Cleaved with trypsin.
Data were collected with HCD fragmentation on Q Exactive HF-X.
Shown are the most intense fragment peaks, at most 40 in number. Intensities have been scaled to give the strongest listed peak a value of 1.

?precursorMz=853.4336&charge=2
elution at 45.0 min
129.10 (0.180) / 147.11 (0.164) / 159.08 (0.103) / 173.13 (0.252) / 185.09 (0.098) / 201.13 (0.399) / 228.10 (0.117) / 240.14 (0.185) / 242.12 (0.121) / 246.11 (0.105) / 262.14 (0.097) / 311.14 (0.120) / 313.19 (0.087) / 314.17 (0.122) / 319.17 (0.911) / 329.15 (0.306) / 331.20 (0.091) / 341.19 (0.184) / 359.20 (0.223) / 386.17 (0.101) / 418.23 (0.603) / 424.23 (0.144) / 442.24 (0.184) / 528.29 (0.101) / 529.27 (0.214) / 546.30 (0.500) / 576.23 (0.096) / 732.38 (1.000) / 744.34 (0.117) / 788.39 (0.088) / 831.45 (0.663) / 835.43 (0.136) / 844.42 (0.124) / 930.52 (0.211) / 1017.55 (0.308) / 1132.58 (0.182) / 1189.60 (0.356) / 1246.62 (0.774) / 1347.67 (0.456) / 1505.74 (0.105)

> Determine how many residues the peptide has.
It contains 17 residues.

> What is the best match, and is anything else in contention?
ISGTTGGDSVVWQVGDK
Probability correct: 0.99
Alternatives: none

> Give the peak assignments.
{"y6": 732.38, "y3": 319.17, "y12": 1246.62, "y7": 831.45, "y4": 418.23, "y5": 546.30, "y13": 1347.67, "b2": 201.13, "y11": 1189.60, "y9": 1017.55, "a2": 173.13, "b4": 359.20, "y5-NH3": 529.27, "y8": 930.52, "b3-H2O": 240.14, "b4-H2O": 341.19, "b5-H2O": 442.24, "y10": 1132.58, "y1-H2O": 129.10, "y1": 147.11, "parent-H2O²⁺": 844.42, "internal-SGT-H2O": 228.10, "internal-SGT": 246.11, "y15": 1505.74, "internal-GT": 159.08, "y5-H2O": 528.29, "y2": 262.14, "a4": 331.20, "y16-NH3²⁺": 788.39}

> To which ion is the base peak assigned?
Ion: y6. m/z: 732.38. Corresponds to the last 6 residues (WQVGDK), charge 1+.

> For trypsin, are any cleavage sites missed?
Missed sites: 0.

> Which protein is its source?
ATP-dependent DNA helicase (pcrA, A0AB35FZY1, Leuconostoc gelidum), residues 685 to 701; number of other genes with the same peptide: 2.

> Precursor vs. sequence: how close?
A theoretical m/z of 853.4232 puts the error at +12.2 ppm.